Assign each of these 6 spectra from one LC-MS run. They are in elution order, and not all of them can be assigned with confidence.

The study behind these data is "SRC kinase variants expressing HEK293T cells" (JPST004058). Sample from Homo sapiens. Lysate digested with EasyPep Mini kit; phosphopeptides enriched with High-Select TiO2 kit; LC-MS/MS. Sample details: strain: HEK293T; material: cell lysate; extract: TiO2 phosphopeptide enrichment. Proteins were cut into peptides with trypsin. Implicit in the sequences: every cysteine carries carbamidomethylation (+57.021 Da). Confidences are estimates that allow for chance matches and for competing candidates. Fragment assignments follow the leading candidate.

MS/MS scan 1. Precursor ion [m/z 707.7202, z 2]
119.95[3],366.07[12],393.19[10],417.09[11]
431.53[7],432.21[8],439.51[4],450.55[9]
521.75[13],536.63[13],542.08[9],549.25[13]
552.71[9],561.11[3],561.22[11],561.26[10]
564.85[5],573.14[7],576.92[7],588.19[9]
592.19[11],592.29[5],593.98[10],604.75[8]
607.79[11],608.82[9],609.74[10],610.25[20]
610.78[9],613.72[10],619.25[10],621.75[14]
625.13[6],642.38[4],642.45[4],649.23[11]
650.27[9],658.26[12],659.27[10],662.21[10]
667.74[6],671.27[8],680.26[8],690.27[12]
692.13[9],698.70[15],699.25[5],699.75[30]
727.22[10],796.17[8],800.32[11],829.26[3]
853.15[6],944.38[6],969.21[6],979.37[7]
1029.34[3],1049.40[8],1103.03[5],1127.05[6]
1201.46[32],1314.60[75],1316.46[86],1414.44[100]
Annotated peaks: no assignments
Sequence: none found

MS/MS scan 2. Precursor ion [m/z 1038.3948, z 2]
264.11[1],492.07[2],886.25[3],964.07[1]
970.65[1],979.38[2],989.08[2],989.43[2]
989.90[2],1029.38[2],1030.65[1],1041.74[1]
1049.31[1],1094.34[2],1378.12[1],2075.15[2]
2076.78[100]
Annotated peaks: no assignments
Sequence: none found

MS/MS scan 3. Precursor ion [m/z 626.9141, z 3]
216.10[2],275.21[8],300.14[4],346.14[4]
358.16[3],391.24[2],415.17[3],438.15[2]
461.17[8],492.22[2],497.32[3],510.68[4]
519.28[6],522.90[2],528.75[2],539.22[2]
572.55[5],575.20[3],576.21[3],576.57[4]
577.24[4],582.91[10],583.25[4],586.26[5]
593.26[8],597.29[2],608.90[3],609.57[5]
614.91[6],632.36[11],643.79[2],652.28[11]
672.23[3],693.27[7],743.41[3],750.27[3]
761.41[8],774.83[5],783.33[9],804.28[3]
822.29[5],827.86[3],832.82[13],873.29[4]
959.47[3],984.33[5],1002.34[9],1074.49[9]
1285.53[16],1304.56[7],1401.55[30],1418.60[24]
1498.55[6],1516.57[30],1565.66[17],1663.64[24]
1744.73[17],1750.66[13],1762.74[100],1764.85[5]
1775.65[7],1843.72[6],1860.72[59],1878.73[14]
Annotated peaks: no assignments
Sequence: not identified

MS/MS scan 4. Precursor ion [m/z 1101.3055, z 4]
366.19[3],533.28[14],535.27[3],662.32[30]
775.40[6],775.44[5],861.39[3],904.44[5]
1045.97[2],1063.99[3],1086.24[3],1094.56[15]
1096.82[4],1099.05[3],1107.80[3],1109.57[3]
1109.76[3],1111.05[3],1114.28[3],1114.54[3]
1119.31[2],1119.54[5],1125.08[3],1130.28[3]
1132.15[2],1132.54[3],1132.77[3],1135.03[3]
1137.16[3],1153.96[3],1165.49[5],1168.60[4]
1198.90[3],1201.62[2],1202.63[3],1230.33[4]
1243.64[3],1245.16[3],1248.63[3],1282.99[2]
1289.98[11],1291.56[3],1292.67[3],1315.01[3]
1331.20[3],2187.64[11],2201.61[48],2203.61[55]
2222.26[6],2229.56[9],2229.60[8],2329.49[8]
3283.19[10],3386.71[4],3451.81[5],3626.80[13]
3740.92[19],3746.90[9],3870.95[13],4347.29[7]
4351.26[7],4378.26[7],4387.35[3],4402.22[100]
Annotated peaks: no assignments
Sequence: no confident match

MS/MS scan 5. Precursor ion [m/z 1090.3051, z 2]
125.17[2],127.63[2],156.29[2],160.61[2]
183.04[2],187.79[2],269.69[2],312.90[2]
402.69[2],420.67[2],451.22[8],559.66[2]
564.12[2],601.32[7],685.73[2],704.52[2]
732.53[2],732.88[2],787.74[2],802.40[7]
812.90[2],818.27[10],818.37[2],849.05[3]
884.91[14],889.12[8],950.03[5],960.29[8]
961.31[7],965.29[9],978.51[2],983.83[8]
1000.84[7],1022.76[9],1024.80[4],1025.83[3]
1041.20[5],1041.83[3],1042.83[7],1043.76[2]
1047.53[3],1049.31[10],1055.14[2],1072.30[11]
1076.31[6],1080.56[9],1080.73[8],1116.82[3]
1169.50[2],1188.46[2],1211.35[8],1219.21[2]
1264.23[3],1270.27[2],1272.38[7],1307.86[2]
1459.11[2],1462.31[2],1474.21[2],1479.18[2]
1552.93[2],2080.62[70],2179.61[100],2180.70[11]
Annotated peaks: no assignments
Sequence: not identified

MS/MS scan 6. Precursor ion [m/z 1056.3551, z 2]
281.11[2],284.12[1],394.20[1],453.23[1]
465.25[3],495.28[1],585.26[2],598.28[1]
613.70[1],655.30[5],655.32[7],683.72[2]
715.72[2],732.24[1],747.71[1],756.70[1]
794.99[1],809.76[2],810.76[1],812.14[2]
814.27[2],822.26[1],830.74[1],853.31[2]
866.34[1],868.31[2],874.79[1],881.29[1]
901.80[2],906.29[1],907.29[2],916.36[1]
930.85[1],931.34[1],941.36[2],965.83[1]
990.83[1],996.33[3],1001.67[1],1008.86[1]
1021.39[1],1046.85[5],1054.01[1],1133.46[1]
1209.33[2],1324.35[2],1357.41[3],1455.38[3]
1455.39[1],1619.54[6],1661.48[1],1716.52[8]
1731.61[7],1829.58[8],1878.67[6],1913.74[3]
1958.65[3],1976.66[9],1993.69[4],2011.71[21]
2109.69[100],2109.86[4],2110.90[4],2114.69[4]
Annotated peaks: no assignments
Sequence: not identified